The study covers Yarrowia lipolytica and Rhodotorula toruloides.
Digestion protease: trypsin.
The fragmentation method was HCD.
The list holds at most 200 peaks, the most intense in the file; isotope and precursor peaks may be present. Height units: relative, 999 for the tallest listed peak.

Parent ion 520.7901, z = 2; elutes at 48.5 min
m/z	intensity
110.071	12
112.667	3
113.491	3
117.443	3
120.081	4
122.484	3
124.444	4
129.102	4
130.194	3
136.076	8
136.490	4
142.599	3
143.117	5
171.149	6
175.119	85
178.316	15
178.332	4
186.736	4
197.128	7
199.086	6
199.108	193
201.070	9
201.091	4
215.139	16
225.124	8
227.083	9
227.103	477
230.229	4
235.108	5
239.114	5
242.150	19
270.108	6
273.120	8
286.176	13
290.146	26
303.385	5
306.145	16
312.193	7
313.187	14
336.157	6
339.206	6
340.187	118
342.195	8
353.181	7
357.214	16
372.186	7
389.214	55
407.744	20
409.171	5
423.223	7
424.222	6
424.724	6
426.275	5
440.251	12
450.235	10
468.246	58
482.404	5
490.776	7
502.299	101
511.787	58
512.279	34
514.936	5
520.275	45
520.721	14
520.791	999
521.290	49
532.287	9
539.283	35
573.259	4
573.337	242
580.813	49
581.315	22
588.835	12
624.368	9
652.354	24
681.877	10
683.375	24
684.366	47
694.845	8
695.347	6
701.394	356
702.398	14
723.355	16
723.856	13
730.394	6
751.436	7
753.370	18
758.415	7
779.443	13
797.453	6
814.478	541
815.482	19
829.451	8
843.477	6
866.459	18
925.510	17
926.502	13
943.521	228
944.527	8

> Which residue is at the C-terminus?
That is arginine (R).

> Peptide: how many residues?
9 residues long.

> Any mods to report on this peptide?
No.

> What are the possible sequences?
{"PEIQALVDR": "firm, 99%"}

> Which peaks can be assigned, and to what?
520.791  parent^2+
814.478  y7
227.103  b2
701.394  y6
573.337  y5
943.521  y8
199.108  a2
340.187  b3
502.299  y4
175.119  y1
468.246  b4
511.787  parent-18^2+
389.214  y3
521.290  parent^2+ isotope
684.366  y6-17
539.283  b5
512.279  parent-17^2+
290.146  y2
407.744  y7^2+
242.150  int IQ
815.482  y7 isotope
866.459  b8
925.510  y8-18
313.187  int IQA
702.398  y6 isotope
926.502  y8-17
440.251  a4
450.235  b4-18
944.527  y8 isotope
273.120  y2-17
342.195  y6-18^2+
312.193  a3
372.186  y3-17
751.436  b7
797.453  y7-17
426.275  int IQAL

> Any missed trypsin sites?
No.